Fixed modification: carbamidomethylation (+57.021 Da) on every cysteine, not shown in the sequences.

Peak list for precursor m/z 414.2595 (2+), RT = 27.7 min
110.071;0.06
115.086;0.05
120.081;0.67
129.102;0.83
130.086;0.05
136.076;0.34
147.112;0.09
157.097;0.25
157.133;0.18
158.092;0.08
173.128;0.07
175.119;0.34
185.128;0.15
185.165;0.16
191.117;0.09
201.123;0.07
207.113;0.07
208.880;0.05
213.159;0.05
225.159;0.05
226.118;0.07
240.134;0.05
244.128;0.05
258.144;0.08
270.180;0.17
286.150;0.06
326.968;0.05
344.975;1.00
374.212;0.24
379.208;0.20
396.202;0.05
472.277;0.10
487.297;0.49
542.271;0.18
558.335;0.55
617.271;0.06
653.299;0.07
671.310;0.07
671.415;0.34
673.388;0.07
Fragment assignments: y1 175.12, y3 374.21, y4 487.30, y5 558.34, y6 671.42, b2 157.10, b3 270.18, y1-17 158.09, y2-17 286.15, a2 129.10, int(IA-28) 157.13, int(IA) 185.13, int(VI-28) 185.17, int(VI) 213.16
Best hit: GVIALAQR
Match confidence: likely
Could also be: GVLALAQR, unlikely
The sequence fits with Ile and with Leu.

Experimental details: Enzymatic digestion was performed using trypsin. Instrument: Q Exactive, HCD.